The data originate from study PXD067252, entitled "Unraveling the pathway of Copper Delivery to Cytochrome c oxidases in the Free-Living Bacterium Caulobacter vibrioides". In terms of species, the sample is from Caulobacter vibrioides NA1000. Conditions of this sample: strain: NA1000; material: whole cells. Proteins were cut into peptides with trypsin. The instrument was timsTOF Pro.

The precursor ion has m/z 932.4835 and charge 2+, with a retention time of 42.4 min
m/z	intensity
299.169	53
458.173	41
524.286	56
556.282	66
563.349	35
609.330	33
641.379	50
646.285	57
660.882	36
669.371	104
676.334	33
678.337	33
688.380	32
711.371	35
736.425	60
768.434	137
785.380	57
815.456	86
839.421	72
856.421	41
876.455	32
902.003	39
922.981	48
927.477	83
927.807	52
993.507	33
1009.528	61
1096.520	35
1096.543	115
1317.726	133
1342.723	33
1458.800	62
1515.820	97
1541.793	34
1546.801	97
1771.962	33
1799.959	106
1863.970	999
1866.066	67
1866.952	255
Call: GFITHLVPTSIFDAM(+15.99)AK [good]
Formula: C86H134N20O24S
Calculated mass: 1862.9601 Da
Bond coverage: 4 of 16
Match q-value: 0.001
Protein: C4-dicarboxylate transport protein (CCNA_00264, A0A0H3C369)
Species: Caulobacter vibrioides
Residues whose order the peaks leave open: G1-I3, T4-H5, P8-K17
Ions assigned:
299.169	53	n/a
458.173	41	n/a
524.286	56	n/a
556.282	66	b5
563.349	35	n/a
609.330	33	n/a
641.379	50	a6
646.285	57	n/a
660.882	36	n/a
669.371	104	b6
676.334	33	n/a
678.337	33	n/a
688.380	32	n/a
711.371	35	n/a
736.425	60	n/a
768.434	137	b7
785.380	57	n/a
815.456	86	n/a
839.421	72	n/a
856.421	41	n/a
876.455	32	n/a
902.003	39	n/a
922.981	48	n/a
927.477	83	n/a
927.807	52	n/a
993.507	33	n/a
1009.528	61	n/a
1096.520	35	n/a
1096.543	115	y10
1317.726	133	n/a
1342.723	33	n/a
1458.800	62	n/a
1515.820	97	n/a
1541.793	34	n/a
1546.801	97	y14
1771.962	33	n/a
1799.959	106	n/a
1863.970	999	p
1866.066	67	n/a
1866.952	255	n/a